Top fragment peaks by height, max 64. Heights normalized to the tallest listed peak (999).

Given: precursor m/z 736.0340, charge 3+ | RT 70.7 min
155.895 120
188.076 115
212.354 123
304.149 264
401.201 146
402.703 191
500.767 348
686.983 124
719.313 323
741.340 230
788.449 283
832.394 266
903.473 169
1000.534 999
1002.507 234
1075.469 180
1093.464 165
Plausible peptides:
- FTFHADIC[+57.0215]TLPDTEK[+42.0106]QIK (confidence 0.85)
PTMs: carbamidomethylation on C8 and acetylation on K15
Monoisotopic mass: 2205.0776 Da
Mass error: +1.2 ppm
Explained intensity: 73%
Cleavages seen: 6 of 17
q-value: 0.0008
From protein: Albumin (ALB, P02769)
Protein positions: 530-547
Taxon: Bos taurus
Measured neutral mass: 2205.080 Da
Cleavage: one end was not made by the enzyme
Residues whose order the peaks leave open: F1-D6, C8-T9, T13-K18
Peak annotations: 401.201 internal TEK[+42.0106] | 500.767 y8^2 | 719.313 b6 | 741.340 internal PDTEK[+42.0106]Q | 788.449 y6 | 832.394 b7 | 903.473 y7 | 1000.534 y8 | 1075.469 b9-18 | 1093.464 b9

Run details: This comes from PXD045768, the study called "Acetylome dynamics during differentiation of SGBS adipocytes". The sample comes from Homo sapiens. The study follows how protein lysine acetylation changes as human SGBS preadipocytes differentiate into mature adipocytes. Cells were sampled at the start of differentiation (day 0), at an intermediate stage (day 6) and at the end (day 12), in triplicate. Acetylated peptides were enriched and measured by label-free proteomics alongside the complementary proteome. The sample: strain: SGBS; material: differentiating adipocytes (cells); treatment: adipogenic differentiation; extract: acetyl-lysine immunoaffinity enriched peptides. enzyme=trypsin. MS instrument: Q Exactive HF.